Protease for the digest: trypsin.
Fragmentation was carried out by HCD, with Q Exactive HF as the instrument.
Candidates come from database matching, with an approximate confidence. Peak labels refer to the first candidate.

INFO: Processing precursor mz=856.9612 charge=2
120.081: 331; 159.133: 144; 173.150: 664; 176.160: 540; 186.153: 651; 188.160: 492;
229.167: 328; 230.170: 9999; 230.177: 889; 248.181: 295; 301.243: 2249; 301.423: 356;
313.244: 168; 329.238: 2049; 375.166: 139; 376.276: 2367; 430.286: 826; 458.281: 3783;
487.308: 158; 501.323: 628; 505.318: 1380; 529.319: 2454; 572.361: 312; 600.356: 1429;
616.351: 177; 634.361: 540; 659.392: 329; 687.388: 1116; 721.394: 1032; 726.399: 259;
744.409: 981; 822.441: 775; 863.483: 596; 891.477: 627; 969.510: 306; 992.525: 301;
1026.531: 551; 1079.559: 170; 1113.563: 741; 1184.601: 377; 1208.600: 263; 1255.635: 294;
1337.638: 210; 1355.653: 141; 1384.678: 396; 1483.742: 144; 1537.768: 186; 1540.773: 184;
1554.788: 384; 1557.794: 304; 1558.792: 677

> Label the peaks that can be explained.
y1	376.276
y2	505.318
y3	634.361
y4	721.394
y5	822.441
y6	969.510
y7	1026.531
y8	1113.563
y9	1184.601
y10	1255.635
y11	1384.678
b1	329.238
b2	458.281
b3	529.319
b4	600.356
b5	687.388
b6	744.409
b7	891.477
b8	992.525
b9	1079.559
b10	1208.600
b11	1337.638
y2-H2O	487.308
y3-H2O	616.351
b6-H2O	726.399
a1	301.243
a2	430.286
a3	501.323
a4	572.361
a5	659.392
a7	863.483
immonium F	120.081
cleaved tag	230.170

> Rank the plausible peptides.
[TMT6plex]-VEAASGFTSEEK[TMT6plex]
Assignment confidence: firm
Next best: n/a

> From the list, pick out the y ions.
y1, y2, y3, y4, y5, y6, y7, y8, y9, y10 and y11.

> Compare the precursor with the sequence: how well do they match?
The error is +2.6 ppm, given a calculated m/z of 856.9590.

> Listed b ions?
b1, b2, b3, b4, b5, b6, b7, b8, b9, b10 and b11.

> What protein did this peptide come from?
Ubiquitin carboxyl-terminal hydrolase CYLD (Cyld, Q80TQ2), residues 665 to 676.